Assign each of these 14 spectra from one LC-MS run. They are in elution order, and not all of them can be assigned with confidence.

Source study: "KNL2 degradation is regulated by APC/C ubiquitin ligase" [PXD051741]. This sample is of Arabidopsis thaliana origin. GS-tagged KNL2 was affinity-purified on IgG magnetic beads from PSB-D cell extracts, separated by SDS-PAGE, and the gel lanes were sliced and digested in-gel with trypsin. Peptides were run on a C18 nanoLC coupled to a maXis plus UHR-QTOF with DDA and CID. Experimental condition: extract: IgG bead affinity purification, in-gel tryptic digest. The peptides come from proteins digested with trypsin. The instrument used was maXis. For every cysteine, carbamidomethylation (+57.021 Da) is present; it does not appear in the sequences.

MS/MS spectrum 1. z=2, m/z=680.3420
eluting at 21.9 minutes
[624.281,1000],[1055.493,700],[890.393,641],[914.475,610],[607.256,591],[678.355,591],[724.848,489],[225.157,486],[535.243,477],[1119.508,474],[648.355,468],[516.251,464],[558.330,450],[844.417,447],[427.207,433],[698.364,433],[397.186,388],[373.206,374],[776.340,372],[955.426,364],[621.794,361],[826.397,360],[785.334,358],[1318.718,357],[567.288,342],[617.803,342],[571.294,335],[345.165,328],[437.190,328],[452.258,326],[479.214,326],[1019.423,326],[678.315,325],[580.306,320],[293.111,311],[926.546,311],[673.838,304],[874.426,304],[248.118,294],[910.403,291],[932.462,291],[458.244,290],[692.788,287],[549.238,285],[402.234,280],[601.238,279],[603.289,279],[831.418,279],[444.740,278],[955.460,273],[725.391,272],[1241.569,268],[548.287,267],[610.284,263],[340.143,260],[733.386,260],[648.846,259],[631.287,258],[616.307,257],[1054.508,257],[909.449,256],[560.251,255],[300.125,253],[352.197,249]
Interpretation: KIVEQMDM[Oxidation]PPR, 0.90
Molecular formula: C57H98N16O18S2
Error: +0.6 ppm
Backbone bonds with an ion: 4 of 10
Order not fixed by the main ion series: K1-V3, Q5-M6, M8-R11
Ion assignments: b2-NH3 225.157, y3-NH3 352.197, y7-NH3++ 437.190, y4-CH4SO 452.258, y4 516.251, y5-CH4SO 567.288, y5 631.287, b7-H2O 826.397, b7 844.417, y7 890.393, y8-CH4SO 955.426, y8 1019.423

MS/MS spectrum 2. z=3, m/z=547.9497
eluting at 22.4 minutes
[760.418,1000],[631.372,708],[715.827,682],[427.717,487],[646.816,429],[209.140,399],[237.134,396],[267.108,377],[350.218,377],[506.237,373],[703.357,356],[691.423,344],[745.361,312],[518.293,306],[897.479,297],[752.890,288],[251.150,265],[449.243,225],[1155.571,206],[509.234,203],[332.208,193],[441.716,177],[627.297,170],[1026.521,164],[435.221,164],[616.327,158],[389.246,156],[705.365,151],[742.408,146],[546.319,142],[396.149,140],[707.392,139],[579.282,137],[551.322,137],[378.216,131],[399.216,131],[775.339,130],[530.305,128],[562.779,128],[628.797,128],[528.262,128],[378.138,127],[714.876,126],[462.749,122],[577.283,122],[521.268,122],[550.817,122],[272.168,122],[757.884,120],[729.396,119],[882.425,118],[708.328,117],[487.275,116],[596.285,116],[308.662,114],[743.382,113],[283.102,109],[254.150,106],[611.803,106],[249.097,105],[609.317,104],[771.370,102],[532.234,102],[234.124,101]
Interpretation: HVLHEEHELELTR, 0.99
Molecular formula: C71H112N22O23
Error: +0.1 ppm
Backbone bonds with an ion: 10 of 12
Order not fixed by the main ion series: L11-R13
Ion assignments: a2 209.140, b2 237.134, internal HE-H2O 249.097, internal LH 251.150, internal HE 267.108, b5++ 308.662, b3-H2O 332.208, b3 350.218, internal HEE-H2O 378.138, y3 389.246, internal HEE 396.149, b7++ 441.716, y7++ 449.243, b4 487.275, b8++ 506.237, internal LHEE 509.234, y4 518.293, b9++ 562.779, b5 616.327, b10++ 627.297, y5 631.372, y10++ 646.816, y11++ 703.357, y6-H2O 742.408, y6-NH3 743.382, b6 745.361, y12++ 752.890, y6 760.418, b7 882.425, y7 897.479, y8 1026.521, y9 1155.571

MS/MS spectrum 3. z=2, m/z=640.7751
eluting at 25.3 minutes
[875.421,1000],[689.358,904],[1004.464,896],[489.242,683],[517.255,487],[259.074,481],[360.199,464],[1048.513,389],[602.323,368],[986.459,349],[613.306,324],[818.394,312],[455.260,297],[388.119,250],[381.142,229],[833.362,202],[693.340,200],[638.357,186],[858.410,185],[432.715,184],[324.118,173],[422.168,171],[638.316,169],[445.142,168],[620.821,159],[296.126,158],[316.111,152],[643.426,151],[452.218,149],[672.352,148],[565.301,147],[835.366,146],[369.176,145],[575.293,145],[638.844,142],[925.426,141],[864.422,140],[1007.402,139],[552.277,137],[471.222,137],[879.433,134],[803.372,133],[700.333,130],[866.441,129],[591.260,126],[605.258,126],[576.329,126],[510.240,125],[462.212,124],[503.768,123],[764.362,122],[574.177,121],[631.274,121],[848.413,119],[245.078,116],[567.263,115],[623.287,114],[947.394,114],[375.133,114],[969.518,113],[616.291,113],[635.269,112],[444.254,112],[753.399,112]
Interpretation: EM[Oxidation]EGESLEANR, 0.99
Molecular formula: C49H81N15O23S
Error: +0.5 ppm
Backbone bonds with an ion: 7 of 10
Order not fixed by the main ion series: E1-M2, A9-R11
Ion assignments: b2-H2O 259.074, internal EGE 316.111, y3 360.199, b3-H2O 388.119, b4-H2O 445.142, y4 489.242, b5-H2O 574.177, y5 602.323, y6 689.358, y7 818.394, y8 875.421, y9-H2O 986.459, y9 1004.464

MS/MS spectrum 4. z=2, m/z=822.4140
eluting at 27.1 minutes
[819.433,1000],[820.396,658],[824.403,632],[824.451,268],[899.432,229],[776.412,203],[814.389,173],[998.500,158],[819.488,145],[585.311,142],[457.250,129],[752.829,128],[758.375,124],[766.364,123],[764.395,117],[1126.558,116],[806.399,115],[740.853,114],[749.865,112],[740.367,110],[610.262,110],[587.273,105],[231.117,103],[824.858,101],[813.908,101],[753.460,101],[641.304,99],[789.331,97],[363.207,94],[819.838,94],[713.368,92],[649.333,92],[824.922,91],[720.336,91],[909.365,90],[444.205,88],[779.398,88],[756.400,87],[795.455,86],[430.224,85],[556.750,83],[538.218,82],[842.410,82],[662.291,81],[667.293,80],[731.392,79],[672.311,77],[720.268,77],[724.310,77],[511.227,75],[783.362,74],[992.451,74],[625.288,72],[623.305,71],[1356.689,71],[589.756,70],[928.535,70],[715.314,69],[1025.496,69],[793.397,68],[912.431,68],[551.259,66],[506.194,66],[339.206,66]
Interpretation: MRPSDEPVLTHSFK, 0.90
Molecular formula: C72H114N20O22S
Error: -0.2 ppm
Backbone bonds with an ion: 5 of 13
Order not fixed by the main ion series: M1-R2, P3-D5, P7-V8, L9-T10, H11-K14
Ion assignments: y3-H2O 363.207, b5 587.273, b11-H2O++ 623.305, b13-H2O++ 740.367, b13-NH3++ 740.853, p-NH3++ 813.908, b8 912.431, y8 928.535, b10 1126.558, y12 1356.689

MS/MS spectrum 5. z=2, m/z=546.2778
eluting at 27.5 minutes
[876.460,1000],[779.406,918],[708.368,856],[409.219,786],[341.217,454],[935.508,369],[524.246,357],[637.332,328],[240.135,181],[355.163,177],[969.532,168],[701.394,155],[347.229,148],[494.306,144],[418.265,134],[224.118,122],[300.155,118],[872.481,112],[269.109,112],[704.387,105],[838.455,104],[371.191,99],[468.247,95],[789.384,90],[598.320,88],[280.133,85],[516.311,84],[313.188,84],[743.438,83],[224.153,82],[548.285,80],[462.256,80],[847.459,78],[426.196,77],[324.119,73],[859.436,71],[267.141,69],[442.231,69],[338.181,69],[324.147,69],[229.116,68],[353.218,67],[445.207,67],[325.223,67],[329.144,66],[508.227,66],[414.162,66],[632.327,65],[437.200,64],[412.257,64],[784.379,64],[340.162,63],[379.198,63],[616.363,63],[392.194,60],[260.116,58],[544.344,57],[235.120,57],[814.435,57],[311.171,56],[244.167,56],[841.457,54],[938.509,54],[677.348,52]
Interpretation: NTPAAIDAYR, 0.99
Molecular formula: C47H74N14O16
Error: +0.3 ppm
Backbone bonds with an ion: 7 of 9
Order not fixed by the main ion series: N1-T2, Y9-R10
Ion assignments: internal ID 229.116, internal PAA 240.135, internal AID 300.155, y2 338.181, internal PAAI 353.218, internal AAID 371.191, y3-NH3 392.194, y3 409.219, internal PAAID 468.247, y4 524.246, y5 637.332, y6 708.368, y7 779.406, y8-NH3 859.436, y8 876.460

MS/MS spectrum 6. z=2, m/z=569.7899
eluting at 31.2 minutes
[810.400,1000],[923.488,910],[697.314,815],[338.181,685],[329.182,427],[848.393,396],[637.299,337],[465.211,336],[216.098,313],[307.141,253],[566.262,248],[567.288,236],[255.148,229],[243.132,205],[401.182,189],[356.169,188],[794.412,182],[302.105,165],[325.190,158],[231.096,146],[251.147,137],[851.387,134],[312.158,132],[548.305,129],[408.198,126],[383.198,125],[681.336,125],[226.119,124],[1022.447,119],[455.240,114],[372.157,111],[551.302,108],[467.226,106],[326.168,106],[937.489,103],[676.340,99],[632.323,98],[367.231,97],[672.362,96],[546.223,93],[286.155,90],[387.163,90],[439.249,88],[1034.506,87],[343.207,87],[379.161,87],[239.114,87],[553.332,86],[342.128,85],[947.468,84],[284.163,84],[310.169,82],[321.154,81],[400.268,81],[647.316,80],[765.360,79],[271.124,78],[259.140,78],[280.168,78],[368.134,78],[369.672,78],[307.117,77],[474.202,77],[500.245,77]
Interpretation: SQLLETEYR, 0.99
Molecular formula: C49H79N13O18
Error: -1.2 ppm
Backbone bonds with an ion: 5 of 8
Order not fixed by the main ion series: S1-Q2, E5-T6, Y8-R9
Ion assignments: b2 216.098, b3-NH3 312.158, y2-NH3 321.154, b3 329.182, y2 338.181, y3 467.226, b6 672.362, y5 697.314, y6 810.400, y7 923.488, y8-NH3 1034.506

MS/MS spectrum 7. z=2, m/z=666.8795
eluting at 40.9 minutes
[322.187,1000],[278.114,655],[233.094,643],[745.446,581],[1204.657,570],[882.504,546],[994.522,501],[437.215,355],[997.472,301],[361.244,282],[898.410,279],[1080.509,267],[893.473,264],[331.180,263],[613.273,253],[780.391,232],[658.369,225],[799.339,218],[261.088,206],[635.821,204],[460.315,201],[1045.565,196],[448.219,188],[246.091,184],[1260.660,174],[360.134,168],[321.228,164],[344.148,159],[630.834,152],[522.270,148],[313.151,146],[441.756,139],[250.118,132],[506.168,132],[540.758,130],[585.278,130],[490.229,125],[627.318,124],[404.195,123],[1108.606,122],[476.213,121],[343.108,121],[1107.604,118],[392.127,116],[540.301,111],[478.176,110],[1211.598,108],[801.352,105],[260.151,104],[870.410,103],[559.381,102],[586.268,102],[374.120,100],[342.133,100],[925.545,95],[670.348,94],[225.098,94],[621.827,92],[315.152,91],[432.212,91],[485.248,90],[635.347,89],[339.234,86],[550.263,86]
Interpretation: KPLTLDVIYDR, 0.99
Molecular formula: C61H101N15O18
Error: -0.3 ppm
Backbone bonds with an ion: 5 of 10
Order not fixed by the main ion series: D6-R11
Ion assignments: b3-H2O 321.228, p-NH3++ 658.369, y6 780.391, y7 893.473, y8 994.522, y9 1107.604, y9 isotope 1108.606, y10 1204.657

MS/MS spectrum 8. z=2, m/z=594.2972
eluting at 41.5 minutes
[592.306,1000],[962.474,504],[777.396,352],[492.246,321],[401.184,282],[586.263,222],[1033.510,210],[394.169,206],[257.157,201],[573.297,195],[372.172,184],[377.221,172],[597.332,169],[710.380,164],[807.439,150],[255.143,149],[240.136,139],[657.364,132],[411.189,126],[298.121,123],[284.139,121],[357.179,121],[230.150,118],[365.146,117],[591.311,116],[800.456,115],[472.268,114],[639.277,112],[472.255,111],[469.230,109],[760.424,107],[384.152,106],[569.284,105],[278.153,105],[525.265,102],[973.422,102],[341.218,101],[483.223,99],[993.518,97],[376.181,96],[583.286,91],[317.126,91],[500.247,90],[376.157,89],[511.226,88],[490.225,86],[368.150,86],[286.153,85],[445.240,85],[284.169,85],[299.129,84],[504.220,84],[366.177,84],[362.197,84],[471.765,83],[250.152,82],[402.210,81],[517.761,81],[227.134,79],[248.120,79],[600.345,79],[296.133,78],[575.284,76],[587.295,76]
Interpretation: GPAGQWVDVMK, 0.99
Molecular formula: C53H82N14O15S
Error: -0.5 ppm
Backbone bonds with an ion: 7 of 10
Order not fixed by the main ion series: G1-P2, G4-Q5, M10-K11
Ion assignments: y2 278.153, y3 377.221, b5-NH3 394.169, internal WVD 401.184, y4 492.246, internal WVDV 500.247, y5 591.311, y6 777.396, y8 962.474, y9 1033.510

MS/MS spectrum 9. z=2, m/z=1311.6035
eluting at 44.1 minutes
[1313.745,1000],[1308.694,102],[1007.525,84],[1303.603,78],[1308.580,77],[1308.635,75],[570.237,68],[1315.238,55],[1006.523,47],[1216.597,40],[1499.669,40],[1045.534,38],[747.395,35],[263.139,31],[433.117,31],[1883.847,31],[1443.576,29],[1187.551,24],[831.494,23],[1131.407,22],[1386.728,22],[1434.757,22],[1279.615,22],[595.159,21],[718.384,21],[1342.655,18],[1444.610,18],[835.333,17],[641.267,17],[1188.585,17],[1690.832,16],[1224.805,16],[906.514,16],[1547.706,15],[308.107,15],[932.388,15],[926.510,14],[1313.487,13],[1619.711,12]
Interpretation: FTSSM[Oxidation]AFGSATGQTEQDLSSANQLK, 0.60
Ion assignments: b6 641.267, b9 932.388, y23++ 1187.551, p-CH4SO++ 1279.615, y16 1690.832

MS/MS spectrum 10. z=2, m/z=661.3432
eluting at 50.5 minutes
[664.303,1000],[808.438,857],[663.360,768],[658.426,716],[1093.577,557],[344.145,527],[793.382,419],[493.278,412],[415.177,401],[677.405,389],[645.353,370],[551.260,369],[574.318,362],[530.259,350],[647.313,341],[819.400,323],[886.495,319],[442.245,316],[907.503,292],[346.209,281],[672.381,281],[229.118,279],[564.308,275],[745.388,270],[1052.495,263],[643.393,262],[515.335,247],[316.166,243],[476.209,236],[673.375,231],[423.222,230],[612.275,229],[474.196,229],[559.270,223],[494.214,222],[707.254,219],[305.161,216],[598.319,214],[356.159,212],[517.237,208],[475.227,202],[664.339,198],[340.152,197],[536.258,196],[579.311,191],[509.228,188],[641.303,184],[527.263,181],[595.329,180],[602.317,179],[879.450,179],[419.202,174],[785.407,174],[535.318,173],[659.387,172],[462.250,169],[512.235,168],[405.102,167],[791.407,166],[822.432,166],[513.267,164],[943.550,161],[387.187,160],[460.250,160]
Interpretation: VEDAVMLAFAQK, 0.99
Molecular formula: C59H96N14O18S
Error: -2.2 ppm
Backbone bonds with an ion: 8 of 11
Order not fixed by the main ion series: V1-E2, A10-K12
Ion assignments: b2 229.118, b3 344.145, y3 346.209, a4 387.187, b4 415.177, y4 493.278, y5 564.308, y6 677.405, y7-NH3 791.407, y7 808.438, y8 907.503, y10 1093.577

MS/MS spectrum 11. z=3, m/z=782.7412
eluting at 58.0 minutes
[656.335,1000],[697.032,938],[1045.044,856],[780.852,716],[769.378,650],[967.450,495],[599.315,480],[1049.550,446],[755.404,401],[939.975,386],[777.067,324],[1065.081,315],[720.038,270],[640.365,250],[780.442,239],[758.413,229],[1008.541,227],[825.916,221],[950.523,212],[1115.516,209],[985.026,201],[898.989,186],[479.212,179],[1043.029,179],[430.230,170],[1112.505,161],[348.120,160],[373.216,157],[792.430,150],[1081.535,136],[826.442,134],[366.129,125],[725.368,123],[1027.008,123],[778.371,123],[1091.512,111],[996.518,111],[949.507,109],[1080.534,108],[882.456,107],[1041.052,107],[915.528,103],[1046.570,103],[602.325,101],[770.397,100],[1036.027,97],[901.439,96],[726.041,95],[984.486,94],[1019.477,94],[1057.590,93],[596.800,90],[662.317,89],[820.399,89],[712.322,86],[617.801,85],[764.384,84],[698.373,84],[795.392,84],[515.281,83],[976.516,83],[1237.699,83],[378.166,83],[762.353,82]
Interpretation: TFEATNVFEHLVSIGVKPDSR, 0.90
Molecular formula: C105H164N28O33
Error: +0.1 ppm
Backbone bonds with an ion: 9 of 20
Order not fixed by the main ion series: T1-F2, N6-V7, F8-L11, V12-I14, G15-V16, K17-D19, S20-R21
Ion assignments: b3 378.166, y5 602.325, y7 758.413, p-NH3+++ 777.067, y14++ 792.430, y16++ 898.989, y17++ 949.507, b18-H2O++ 976.516, y18++ 985.026, b19++ 1043.029, y19++ 1049.550, y10 1057.590

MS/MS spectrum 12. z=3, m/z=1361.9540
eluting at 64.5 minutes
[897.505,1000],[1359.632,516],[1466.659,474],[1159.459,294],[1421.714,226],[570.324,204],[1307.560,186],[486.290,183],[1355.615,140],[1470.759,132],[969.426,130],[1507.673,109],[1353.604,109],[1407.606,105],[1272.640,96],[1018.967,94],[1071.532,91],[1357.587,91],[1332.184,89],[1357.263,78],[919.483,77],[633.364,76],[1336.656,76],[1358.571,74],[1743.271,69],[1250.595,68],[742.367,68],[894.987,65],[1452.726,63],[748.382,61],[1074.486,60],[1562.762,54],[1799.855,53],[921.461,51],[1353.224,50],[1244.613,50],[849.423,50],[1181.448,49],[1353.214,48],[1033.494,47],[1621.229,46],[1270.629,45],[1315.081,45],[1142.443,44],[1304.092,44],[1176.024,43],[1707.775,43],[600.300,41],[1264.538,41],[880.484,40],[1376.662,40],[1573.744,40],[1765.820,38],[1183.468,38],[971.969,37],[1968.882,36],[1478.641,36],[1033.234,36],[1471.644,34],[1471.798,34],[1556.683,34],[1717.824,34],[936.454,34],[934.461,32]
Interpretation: SADVQVAATEVAQTVSCDTNVCNNAVEGTDQTDFPLEK, 0.90
Molecular formula: C167H267N47O68S2
Error: +2.0 ppm
Backbone bonds with an ion: 16 of 37
Order not fixed by the main ion series: S1-V6, T14-V15, S16-C17, D18-N20, C22-E27, G28-Q31, P35-K38
Ion assignments: y4 486.290, b6 600.300, y5 633.364, b8 742.367, y6 748.382, y7 849.423, y17++ 969.426, y18++ 1018.967, b11 1071.532, y11 1250.595, b13 1270.629, y23++ 1307.560, y25++ 1407.606, b15-H2O 1452.726, b15 1470.759, y26++ 1471.644, y28++ 1556.683, y29++ 1621.229, b17 1717.824

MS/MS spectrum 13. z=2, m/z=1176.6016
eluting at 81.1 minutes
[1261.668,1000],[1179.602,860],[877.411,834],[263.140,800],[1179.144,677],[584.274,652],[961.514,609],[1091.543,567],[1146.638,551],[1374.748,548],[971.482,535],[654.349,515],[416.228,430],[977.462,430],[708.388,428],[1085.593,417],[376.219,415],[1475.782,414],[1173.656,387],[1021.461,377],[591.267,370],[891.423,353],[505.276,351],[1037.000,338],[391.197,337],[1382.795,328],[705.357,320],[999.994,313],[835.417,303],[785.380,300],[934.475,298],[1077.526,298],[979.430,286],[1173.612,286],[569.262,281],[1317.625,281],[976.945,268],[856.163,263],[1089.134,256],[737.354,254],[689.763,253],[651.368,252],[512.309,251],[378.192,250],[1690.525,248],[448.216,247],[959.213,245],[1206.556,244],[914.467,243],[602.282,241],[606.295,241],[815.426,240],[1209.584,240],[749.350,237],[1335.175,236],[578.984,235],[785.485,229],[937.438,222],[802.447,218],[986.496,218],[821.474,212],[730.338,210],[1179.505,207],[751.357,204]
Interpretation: EIDPFFQTLDPEVIGYLEVK, 0.90
Molecular formula: C111H166N22O34
Error: -2.1 ppm
Backbone bonds with an ion: 9 of 19
Order not fixed by the main ion series: E1-F5, P11-V13, Y16-K20
Ion assignments: b5-H2O 584.274, b5 602.282, y5 651.368, y6 708.388, b6 749.350, y7 821.474, b7 877.411, b9 1091.543, y10 1146.638, b10 1206.556, y11 1261.668, y12 1374.748, y13 1475.782

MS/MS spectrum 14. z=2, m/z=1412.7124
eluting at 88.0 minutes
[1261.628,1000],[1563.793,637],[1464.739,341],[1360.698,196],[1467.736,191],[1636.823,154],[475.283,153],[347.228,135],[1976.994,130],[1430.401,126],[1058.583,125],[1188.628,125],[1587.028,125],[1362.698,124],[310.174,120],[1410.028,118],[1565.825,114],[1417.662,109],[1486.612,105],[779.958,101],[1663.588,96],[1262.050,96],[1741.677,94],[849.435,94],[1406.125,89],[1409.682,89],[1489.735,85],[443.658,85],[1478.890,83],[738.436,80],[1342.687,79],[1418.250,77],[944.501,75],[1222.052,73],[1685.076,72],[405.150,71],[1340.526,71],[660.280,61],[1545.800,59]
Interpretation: SILESILTEAMFEVPDSITEGSQSIK, 0.90
Molecular formula: C123H202N28O45S
Error: +0.1 ppm
Backbone bonds with an ion: 7 of 25
Order not fixed by the main ion series: S1-M11, P15-I18, T19-S22, S24-K26
Ion assignments: y3 347.228, y4 475.283, b7-H2O 738.436, y8 849.435, y9-H2O 944.501, b11 1188.628, y12 1261.628, y13-H2O 1342.687, y13 1360.698, b13 1464.739, y14 1489.735, b14-H2O 1545.800, b14 1563.793, y15 1636.823